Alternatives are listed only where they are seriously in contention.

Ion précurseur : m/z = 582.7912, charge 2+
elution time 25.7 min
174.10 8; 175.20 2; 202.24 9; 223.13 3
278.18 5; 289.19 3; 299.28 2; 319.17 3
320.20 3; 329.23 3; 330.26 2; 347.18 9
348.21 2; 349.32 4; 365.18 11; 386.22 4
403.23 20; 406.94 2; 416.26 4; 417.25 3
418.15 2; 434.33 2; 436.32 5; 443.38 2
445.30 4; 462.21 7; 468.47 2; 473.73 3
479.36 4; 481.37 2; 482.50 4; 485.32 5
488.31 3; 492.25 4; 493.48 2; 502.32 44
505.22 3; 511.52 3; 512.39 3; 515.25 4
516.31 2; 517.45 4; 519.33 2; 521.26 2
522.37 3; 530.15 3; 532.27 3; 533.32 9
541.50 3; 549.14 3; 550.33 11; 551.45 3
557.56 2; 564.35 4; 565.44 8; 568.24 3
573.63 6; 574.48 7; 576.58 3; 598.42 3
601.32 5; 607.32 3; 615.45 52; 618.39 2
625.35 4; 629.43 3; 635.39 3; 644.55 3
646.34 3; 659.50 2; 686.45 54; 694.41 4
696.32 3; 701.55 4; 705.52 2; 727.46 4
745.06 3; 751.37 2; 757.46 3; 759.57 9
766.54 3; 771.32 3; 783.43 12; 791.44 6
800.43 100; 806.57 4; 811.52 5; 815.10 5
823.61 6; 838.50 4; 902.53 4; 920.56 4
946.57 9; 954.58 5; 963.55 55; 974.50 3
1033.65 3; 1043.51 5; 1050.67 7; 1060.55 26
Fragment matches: a2 (174.10) | y1 (175.20) | b2 (202.24) | y2 (289.19) | b3-H2O (347.18) | b3 (365.18) | y3-NH3 (386.22) | y3 (403.23) | b4-NH3 (462.21) | y4-NH3 (485.32) | y4 (502.32) | b5-H2O (532.27) | b5-NH3 (533.32) | b5 (550.33) | b5 M+1 (551.45) | y5-NH3 (598.42) | y5 (615.45) | b6-NH3 (646.34) | y6 (686.45) | y7-NH3 (783.43) | y7 (800.43) | y8-NH3 (946.57) | y8 (963.55) | y9 (1050.67)
Best candidate: NSYNALVNNR
Probability: 0.99
Modifications: none
Elemental formula: C48H77N17O17
Precursor error: -0.4 ppm
Bond coverage: 9 of 9
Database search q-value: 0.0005
Neutral mass: 1163.568 Da
Order not shown by the fragments: none

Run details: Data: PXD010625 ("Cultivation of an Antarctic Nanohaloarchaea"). Sample details: run type: fraction series; organism: Candidatus Nanohaloarchaeum antarcticus with Halorubrum lacusprofundi (enrichment co-culture); material: cells (whole cell protein extract); extract: SDS-PAGE gel slice, in-gel trypsin digest; fraction: gel slice 175-315 kDa. The proteins were cleaved with trypsin. Instrument | Orbitrap Fusion Lumos. Fragments were measured at unit resolution, so match them within 0.5 m/z.